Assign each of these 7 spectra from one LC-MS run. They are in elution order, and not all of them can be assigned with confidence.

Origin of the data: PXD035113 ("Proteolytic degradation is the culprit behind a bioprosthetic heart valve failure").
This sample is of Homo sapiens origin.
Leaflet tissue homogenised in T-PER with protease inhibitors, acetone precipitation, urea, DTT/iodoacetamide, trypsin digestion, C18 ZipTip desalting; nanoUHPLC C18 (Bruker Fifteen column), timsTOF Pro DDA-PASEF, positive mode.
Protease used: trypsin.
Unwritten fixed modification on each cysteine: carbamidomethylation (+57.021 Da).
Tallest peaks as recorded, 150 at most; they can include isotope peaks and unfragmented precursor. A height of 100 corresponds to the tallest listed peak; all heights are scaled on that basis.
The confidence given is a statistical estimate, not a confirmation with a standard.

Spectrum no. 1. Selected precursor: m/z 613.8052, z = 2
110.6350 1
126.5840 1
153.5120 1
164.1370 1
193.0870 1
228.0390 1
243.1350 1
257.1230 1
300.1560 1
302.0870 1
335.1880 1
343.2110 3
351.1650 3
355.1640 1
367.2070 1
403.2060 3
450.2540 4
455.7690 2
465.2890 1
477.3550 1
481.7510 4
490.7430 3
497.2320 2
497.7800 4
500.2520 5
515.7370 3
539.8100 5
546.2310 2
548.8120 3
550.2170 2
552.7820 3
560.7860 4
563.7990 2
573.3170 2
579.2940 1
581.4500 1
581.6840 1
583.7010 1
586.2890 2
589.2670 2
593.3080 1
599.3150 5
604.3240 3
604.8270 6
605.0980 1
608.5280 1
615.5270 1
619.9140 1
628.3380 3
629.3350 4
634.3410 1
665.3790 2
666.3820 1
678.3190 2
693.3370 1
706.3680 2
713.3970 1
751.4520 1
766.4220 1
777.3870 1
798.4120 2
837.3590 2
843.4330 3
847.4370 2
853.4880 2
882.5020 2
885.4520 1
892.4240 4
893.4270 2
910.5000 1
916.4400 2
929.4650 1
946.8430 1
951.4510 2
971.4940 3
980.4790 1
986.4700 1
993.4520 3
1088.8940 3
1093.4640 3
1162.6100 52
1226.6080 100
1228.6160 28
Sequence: SRVTM(ox)SVDTSK - 90%
Matched intensity: 5%; Backbone bonds with an ion: 5 of 10; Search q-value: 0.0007; Protein's organism: Homo sapiens
Fragment ions: 335.1880 = y3, 343.2110 = b3, 678.3190 = b6, 777.3870 = b7, 892.4240 = b8, 993.4520 = b9, 497.2320 = b9^2, 929.4650 = b9-CH4SO, 893.4270 = b8+i

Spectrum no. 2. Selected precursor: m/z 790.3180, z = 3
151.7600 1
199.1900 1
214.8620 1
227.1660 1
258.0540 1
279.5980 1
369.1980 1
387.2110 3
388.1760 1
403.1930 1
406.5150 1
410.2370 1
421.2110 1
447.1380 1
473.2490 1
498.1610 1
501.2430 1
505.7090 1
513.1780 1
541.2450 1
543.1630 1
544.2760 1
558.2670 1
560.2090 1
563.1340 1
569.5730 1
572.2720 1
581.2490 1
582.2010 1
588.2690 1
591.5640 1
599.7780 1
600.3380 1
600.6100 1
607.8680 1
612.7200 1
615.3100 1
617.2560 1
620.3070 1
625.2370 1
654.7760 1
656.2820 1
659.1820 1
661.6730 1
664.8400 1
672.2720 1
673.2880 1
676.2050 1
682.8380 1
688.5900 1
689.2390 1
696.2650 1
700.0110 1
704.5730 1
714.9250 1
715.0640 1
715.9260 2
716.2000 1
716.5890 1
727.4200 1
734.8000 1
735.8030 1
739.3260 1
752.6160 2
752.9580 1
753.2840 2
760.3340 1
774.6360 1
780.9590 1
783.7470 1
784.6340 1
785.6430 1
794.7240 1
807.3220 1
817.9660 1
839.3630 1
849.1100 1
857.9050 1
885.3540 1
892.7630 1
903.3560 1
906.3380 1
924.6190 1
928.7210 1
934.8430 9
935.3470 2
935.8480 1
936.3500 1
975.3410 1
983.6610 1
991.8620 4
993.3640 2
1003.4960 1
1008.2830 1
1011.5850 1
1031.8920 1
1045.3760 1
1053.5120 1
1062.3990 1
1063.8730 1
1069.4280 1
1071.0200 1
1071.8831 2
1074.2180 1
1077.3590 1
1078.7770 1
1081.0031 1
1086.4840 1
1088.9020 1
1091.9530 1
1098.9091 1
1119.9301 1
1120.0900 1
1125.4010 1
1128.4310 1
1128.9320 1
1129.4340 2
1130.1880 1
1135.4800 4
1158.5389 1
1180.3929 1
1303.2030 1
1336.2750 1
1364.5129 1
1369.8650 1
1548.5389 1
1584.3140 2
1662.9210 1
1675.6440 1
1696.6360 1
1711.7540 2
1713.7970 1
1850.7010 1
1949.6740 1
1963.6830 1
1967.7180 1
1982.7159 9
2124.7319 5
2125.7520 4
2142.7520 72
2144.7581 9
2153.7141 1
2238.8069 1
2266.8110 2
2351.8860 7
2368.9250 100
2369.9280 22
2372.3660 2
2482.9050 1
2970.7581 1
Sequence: LLCNGDNDCGDQSDEANCRR - 90%
Matched intensity: 75%; Backbone bonds with an ion: 9 of 19; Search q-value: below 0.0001; Protein's organism: Homo sapiens
Fragment ions: 403.1930 = y6^2, 1135.4800 = y9, 1696.6360 = y14, 906.3380 = y15^2, 934.8430 = y16^2, 1982.7159 = y17, 991.8620 = y17^2, 2142.7520 = y18, 1071.8831 = y18^2, 714.9250 = y18^3, 1128.4310 = y19^2, 752.6160 = y19^3, 387.2110 = b3, 501.2430 = b4, 558.2670 = b5, 673.2880 = b6, 1062.3990 = b9, 588.2690 = y4-NH3, 903.3560 = y7-NH3, 617.2560 = y10-NH3^2, 1850.7010 = y16-H2O, 2124.7319 = y18-H2O, 2238.8069 = y19-NH3, 1119.9301 = y19-NH3^2, 369.1980 = b3-H2O, 541.2450 = b5-NH3, 885.3540 = b8-NH3, 1045.3760 = b9-NH3, 1088.9020 = b19-H2O^2, 473.2490 = a4, 784.6340 = precursor-NH3^3, 2368.9250 = precursor, 935.3470 = y16^2+i, 935.8480 = y16^2+2i, 1128.9320 = y19^2+i, 2125.7520 = y18-H2O+i, 2369.9280 = precursor+i

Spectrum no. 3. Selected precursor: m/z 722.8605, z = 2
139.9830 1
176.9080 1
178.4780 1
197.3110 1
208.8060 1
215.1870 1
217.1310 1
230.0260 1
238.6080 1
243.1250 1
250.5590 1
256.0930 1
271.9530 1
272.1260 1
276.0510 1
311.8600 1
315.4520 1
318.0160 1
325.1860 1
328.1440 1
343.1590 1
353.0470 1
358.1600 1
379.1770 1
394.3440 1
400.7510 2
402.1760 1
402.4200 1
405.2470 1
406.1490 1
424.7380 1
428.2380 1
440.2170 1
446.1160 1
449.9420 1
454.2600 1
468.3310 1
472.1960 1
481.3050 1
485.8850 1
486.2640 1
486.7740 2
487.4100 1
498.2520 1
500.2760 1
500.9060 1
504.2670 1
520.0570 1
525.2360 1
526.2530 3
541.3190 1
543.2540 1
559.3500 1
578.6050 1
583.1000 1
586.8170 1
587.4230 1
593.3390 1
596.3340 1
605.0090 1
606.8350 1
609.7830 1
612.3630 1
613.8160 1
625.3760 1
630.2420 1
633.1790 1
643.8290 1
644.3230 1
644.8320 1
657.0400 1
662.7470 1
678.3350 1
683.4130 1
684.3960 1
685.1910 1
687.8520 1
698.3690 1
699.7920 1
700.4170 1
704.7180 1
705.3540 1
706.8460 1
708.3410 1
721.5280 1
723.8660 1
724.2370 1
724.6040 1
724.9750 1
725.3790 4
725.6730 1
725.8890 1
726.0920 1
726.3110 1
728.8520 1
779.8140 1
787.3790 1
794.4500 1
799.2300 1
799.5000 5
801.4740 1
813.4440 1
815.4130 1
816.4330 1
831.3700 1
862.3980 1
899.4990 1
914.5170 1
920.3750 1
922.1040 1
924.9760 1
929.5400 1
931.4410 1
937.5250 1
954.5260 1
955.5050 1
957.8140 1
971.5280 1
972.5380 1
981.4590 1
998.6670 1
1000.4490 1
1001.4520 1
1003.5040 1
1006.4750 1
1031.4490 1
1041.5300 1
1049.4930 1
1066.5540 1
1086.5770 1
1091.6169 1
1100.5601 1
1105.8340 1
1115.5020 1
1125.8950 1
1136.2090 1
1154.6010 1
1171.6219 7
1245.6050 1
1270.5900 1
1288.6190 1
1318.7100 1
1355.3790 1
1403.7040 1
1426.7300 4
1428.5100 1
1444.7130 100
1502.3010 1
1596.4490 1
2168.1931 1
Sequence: ASDAEGDVAALNRR - 60%; or something else - 40%
Fragment ions: 700.4170 = y6, 799.5000 = y7, 914.5170 = y8, 971.5280 = y9, 486.2640 = y9^2, 1100.5601 = y10, 1171.6219 = y11, 643.8290 = y12^2, 1000.4490 = b11, 1270.5900 = b13, 428.2380 = y3-NH3, 541.3190 = y4-NH3, 612.3630 = y5-NH3, 954.5260 = y9-NH3, 1154.6010 = y11-NH3, 678.3350 = y13-H2O^2, 256.0930 = b3-H2O, 1444.7130 = precursor, 1001.4520 = b11+i

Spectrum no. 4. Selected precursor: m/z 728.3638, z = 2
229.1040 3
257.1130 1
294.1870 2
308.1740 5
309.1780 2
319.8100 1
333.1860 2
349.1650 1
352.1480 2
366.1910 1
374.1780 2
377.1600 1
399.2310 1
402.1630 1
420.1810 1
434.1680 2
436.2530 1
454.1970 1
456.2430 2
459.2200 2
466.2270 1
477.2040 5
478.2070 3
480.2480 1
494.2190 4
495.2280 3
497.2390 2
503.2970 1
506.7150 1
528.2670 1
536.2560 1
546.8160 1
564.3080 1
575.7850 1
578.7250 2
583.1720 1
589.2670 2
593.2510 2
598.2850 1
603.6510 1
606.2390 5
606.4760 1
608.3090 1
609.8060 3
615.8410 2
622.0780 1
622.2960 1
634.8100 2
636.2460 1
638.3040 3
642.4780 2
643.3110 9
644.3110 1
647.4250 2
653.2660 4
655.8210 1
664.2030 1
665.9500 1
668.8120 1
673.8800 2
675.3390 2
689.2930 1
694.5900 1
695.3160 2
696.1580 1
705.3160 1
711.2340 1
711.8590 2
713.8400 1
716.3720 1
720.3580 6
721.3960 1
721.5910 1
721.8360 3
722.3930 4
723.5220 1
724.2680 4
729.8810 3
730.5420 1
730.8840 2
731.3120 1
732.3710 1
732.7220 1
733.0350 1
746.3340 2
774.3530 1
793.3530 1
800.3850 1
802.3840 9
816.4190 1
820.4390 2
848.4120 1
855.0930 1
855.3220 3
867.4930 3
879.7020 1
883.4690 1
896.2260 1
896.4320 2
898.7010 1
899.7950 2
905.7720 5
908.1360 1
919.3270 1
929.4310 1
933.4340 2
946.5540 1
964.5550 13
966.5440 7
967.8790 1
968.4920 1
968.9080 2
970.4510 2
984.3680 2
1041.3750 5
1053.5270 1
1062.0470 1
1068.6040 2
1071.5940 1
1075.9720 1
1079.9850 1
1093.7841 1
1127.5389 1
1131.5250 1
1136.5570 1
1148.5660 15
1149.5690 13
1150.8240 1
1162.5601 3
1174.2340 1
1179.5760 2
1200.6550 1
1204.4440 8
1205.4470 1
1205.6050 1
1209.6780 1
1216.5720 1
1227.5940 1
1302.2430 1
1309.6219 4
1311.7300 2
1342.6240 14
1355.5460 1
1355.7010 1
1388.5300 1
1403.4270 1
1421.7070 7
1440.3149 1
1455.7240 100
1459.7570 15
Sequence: LGHPDTLNQGEFK - 99%
Matched intensity: 43%; Backbone bonds with an ion: 7 of 12; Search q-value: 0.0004; Protein's organism: Homo sapiens
Fragment ions: 294.1870 = y2, 480.2480 = y4, 608.3090 = y5, 1148.5660 = y10, 643.3110 = y11^2, 1342.6240 = y12, 308.1740 = b3, 848.4120 = b8, 1162.5601 = b11, 1309.6219 = b12, 705.3160 = y6-NH3, 1131.5250 = y10-NH3, 634.8100 = y11-NH3^2, 716.3720 = b7-H2O, 820.4390 = a8, 1455.7240 = precursor, 309.1780 = b3+i, 1149.5690 = y10+i

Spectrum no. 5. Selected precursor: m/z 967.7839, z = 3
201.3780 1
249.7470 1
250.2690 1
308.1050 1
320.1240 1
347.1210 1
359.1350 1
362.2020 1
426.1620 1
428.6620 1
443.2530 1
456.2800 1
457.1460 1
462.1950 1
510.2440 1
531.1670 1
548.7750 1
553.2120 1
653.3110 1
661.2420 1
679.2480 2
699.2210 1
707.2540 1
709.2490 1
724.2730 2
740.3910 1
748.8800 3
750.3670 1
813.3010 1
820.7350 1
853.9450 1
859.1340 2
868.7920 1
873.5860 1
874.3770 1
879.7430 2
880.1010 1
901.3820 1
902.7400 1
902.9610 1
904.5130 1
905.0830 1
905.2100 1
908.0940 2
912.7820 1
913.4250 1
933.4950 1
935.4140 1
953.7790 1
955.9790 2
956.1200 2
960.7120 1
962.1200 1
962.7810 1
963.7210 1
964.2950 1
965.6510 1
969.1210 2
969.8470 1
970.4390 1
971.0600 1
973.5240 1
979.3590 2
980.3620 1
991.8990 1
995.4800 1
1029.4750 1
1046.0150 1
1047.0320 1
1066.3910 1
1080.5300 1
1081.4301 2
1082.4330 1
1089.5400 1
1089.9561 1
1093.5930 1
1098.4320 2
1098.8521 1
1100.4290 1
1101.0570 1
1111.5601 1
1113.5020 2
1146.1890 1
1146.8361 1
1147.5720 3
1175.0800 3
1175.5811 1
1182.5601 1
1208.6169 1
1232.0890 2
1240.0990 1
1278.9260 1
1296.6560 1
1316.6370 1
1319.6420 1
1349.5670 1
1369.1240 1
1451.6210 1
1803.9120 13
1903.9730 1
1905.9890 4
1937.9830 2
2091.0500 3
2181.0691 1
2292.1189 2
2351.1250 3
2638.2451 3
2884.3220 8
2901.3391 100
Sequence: YTCQGNSWTPPISNSLTCEKDTLTK - 90%
Matched intensity: 62%; Backbone bonds with an ion: 10 of 24; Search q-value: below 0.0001; Protein's organism: Homo sapiens
Fragment ions: 1208.6169 = y10, 748.8800 = y13^2, 853.9450 = y15^2, 1803.9120 = y16, 2091.0500 = y18, 1046.0150 = y18^2, 1089.5400 = y19^2, 2292.1189 = y20, 1175.0800 = y21^2, 879.7430 = y23^3, 913.4250 = y24^3, 553.2120 = b4, 724.2730 = b6, 1098.4320 = b9, 1080.5300 = y19-H2O^2, 707.2540 = b6-NH3, 979.3590 = b8-H2O, 1369.1240 = b24-H2O^2, 962.1200 = precursor-NH3^3, 2901.3391 = precursor, 980.3620 = b8-H2O+i, 1175.5811 = y21^2+i

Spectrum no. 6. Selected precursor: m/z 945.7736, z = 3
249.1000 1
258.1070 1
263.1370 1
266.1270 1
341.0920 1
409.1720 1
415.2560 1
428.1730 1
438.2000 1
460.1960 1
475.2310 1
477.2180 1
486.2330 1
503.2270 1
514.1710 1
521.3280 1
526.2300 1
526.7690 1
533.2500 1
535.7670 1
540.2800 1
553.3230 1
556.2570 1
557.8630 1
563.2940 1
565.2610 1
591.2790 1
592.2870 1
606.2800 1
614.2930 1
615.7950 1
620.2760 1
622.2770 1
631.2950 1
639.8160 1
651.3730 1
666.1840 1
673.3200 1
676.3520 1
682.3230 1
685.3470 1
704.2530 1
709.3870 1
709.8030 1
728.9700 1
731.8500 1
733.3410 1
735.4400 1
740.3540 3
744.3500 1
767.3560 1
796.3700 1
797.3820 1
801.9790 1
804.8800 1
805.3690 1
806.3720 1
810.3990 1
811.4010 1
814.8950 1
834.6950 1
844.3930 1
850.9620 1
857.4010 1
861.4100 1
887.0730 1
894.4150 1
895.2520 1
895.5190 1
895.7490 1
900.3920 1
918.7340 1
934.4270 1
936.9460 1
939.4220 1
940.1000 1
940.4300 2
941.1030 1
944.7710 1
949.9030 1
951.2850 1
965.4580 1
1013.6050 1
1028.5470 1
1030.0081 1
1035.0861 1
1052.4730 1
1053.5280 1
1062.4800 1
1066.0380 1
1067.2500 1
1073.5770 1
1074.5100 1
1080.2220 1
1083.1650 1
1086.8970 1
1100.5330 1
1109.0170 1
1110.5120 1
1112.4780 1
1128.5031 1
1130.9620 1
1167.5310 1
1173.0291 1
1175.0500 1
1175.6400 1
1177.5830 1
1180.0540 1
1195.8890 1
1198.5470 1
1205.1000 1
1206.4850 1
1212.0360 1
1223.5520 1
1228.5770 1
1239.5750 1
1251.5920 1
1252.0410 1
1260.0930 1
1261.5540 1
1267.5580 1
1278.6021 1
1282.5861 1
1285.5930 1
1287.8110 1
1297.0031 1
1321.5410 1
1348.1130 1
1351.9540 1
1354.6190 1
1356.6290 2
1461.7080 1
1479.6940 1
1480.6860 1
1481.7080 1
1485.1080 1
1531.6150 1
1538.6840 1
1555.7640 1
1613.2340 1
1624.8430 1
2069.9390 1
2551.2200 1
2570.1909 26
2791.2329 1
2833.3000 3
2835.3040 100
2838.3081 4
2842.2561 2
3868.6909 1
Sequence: HQPQEFPTYVEPTNDEICEAFRK - 60%; or something else - 40%
Fragment ions: 521.3280 = y4, 810.3990 = y6, 526.7690 = y8^2, 1479.6940 = y12, 740.3540 = y12^2, 804.8800 = y13^2, 1173.0291 = y19^2, 2570.1909 = y21, 1285.5930 = y21^2, 857.4010 = y21^3, 266.1270 = b2, 620.2760 = b5, 767.3560 = b6, 965.4580 = b8, 1128.5031 = b9, 614.2930 = b10^2, 1356.6290 = b11, 796.3700 = y13-NH3^2, 1228.5770 = y20-NH3^2, 249.1000 = b2-NH3, 1110.5120 = b9-H2O, 592.2870 = a5, 940.1000 = precursor-NH3^3, 2835.3040 = precursor, 940.4300 = precursor-NH3^3+i, 1480.6860 = y12+i

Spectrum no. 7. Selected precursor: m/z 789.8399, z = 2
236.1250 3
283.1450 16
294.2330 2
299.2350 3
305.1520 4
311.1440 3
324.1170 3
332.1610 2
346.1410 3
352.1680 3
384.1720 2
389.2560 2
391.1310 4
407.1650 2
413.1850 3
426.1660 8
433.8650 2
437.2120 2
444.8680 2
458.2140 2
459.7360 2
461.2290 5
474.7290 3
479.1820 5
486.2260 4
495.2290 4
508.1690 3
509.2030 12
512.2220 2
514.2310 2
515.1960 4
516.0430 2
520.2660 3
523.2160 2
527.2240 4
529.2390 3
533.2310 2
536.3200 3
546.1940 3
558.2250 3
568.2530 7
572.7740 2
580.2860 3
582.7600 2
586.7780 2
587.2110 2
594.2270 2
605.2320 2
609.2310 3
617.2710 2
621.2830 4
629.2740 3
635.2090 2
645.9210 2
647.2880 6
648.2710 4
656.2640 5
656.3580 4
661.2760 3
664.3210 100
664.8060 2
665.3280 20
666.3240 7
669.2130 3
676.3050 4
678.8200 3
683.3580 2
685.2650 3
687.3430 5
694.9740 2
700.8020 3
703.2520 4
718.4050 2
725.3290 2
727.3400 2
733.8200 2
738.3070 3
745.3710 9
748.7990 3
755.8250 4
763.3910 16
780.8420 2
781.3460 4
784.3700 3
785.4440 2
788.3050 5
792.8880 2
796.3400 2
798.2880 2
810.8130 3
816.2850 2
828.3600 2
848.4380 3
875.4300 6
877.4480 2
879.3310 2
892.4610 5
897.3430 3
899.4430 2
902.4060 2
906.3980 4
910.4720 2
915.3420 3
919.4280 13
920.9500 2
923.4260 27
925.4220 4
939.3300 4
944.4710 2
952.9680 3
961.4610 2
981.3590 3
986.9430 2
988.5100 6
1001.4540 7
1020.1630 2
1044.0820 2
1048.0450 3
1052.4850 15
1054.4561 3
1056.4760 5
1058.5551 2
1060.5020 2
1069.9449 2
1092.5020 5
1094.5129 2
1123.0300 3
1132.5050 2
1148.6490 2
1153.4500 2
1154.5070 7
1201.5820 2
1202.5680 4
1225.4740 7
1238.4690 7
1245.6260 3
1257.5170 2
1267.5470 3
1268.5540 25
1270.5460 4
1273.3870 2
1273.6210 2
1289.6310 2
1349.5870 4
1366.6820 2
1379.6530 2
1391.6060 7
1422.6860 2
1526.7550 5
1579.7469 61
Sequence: YFDTECVPMNFR - 99%
Matched intensity: 38%; Backbone bonds with an ion: 7 of 11; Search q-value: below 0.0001; Protein's organism: Homo sapiens
Fragment ions: 664.3210 = y5, 763.3910 = y6, 923.4260 = y7, 1052.4850 = y8, 1268.5540 = y10, 311.1440 = b2, 426.1660 = b3, 527.2240 = b4, 656.2640 = b5, 816.2850 = b6, 915.3420 = b7, 1257.5170 = b10, 647.2880 = y5-NH3, 906.3980 = y7-NH3, 568.2530 = y9-H2O^2, 509.2030 = b4-H2O, 798.2880 = b6-H2O, 897.3430 = b7-H2O, 283.1450 = a2, 780.8420 = precursor-H2O^2, 391.1310 = internal TEC, 665.3280 = y5+i